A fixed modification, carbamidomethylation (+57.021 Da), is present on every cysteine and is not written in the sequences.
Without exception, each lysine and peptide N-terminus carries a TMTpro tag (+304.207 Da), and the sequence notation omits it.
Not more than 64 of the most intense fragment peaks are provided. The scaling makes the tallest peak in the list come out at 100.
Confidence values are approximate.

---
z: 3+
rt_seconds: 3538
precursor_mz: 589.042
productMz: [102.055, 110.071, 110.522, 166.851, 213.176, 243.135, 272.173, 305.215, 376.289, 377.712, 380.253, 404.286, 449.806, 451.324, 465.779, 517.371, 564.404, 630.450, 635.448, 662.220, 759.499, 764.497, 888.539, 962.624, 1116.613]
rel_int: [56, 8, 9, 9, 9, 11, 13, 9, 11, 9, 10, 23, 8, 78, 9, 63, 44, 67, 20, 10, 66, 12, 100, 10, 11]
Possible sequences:
1. VLLEELEALK	0.99
Modified residues: only the fixed ones | Elemental formula: C69[13C]14H143N13[15N]4O23 | Monoisotopic mass: 1764.0894 Da | Intensity explained: 83% | Bonds covered: 9 of 9 | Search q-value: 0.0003 | Precursor neutral mass: 1764.104 Da | Order taken from the database: none
Fragment matches: 102.06 is E immonium; 243.14 is int. LE; 305.22 is whole tag; 376.29 is a1; 404.29 is b1; 451.32 is y1; 517.37 is b2; 564.40 is y2; 630.45 is b3; 635.45 is y3; 759.50 is b4; 764.50 is y4; 888.54 is b5

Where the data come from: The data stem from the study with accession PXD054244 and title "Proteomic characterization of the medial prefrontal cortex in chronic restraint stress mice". The sample was sourced from Mus musculus. The digest was prepared with trypsin. Recorded on Orbitrap Fusion Lumos.